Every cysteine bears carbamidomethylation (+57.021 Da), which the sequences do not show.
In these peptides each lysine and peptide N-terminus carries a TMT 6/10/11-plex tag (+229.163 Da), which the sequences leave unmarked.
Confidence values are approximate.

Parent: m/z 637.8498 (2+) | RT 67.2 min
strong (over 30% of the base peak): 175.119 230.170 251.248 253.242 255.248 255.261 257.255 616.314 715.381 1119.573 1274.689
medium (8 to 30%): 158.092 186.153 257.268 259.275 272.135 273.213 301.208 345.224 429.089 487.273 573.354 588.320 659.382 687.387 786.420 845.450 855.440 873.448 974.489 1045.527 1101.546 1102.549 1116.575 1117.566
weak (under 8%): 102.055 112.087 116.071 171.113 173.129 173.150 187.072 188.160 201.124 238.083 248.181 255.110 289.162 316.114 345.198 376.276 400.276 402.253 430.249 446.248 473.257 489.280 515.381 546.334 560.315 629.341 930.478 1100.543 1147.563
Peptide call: AEGEVASLNR
Assignment confidence: 99%
PTMs: only the fixed ones
Calculated mass: 1273.6829 Da
Precursor error: +1.7 ppm
Matched intensity: 42%
Observed mass: 1273.685 Da
Order taken from the database: none
Identified fragments:
175.119  y1
289.162  y2
489.280  y4
560.315  y5
659.382  y6
845.450  y8
974.489  y9
301.208  b1
430.249  b2
487.273  b3
616.314  b4
715.381  b5
786.420  b6
873.448  b7
158.092  y1-NH3
272.135  y2-NH3
855.440  b7-H2O
273.213  a1
588.320  a4
687.387  a5
629.341  parent-NH3 2+
1274.689  parent
316.114  internal EGE
102.055  imm E
112.087  imm R-NH3
230.170  whole tag

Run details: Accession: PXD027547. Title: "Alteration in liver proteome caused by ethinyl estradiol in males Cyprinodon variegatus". The sample was obtained from Cyprinodon variegatus. The protein sample was treated with trypsin for digestion. The spectra were recorded on LTQ Orbitrap Elite.